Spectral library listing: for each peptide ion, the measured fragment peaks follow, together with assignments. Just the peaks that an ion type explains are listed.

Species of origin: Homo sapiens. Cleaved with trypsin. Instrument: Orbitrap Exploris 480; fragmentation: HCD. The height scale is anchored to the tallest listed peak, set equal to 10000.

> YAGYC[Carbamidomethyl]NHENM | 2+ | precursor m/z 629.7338
110.071:239 (immonium H);
136.075:10000 (immonium Y);
150.058:518 (y1);
207.112:6182 (a2);
235.107:3137 (b2);
252.109:169 (internal NH);
264.101:276 (y2);
292.128:1270 (b3);
381.152:179 (internal NHE);
412.139:158 (internal C[Carbamidomethyl]NH);
512.684:161 (y8^2);
530.199:912 (y4);
548.202:275 (y9^2);
627.218:234 (y5-17);
644.241:695 (y5);
786.269:169 (y6-18);
787.252:456 (y6-17);
804.274:1760 (y6);
1006.347:349 (y8-18);
1007.335:1062 (y8-17);
1024.357:4341 (y8);
1095.393:1927 (y9)
How sure: 99%

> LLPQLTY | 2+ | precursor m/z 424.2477
136.075:5454 (immonium Y);
182.081:8804 (y1);
198.124:984 (internal PQ-28);
199.180:8311 (a2);
226.118:10000 (internal PQ);
227.173:1478 (b2);
283.128:2832 (y2);
339.202:6211 (internal LPQ);
378.201:1025 (y3-18);
440.249:2847 (internal PQLT);
452.285:1755 (b4);
565.370:1434 (b5);
621.318:1236 (y5)
How sure: 95%

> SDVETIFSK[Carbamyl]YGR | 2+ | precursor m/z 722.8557
120.080:1575 (immonium F);
136.075:820 (immonium Y);
203.065:1430 (b2);
232.139:994 (y2);
302.134:2242 (b3);
395.201:1057 (y3);
431.174:1248 (b4);
514.215:2366 (b5-18);
532.222:1577 (b5);
566.299:1017 (y4);
627.294:1317 (b6-18);
653.333:3473 (y5);
783.375:1747 (y6-17);
800.404:10000 (y6);
913.491:3576 (y7);
997.501:1262 (y8-17);
1014.534:4185 (y8);
1143.579:2817 (y9)
How sure: 90%